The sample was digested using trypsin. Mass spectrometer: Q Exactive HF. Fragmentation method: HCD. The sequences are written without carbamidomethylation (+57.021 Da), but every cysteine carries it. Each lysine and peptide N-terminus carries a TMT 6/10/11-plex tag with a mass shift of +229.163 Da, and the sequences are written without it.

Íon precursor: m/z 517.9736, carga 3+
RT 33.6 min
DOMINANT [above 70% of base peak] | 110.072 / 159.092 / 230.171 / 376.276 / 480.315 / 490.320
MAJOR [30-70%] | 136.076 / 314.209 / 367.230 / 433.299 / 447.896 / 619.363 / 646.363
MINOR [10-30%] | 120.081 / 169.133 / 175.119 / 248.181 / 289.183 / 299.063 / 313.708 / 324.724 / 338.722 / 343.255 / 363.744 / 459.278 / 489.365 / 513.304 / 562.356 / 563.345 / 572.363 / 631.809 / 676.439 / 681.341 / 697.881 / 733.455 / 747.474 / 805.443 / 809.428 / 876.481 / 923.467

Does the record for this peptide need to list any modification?
No, nothing to report.

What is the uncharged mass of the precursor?
1550.899 Da, the result of (m/z minus 1.00728) times 3.

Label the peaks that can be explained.
y1 376.28; b2 480.32; intact tag 230.17; y2 490.32; imm(H) 110.07; imm(W) 159.09; y3 619.36; b1 367.23; b5 747.47; b4++ 338.72; y4 805.44; b4 676.44; y5 876.48

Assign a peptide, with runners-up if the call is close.
1) HIPVAWENK (0.99)

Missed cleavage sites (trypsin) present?
No site was missed.

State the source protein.
HECT domain E3 ubiquitin protein ligase 4 (Hectd4, A0A8I5ZZM0), residues 4318 to 4326 (other genes whose proteins hold it: 1).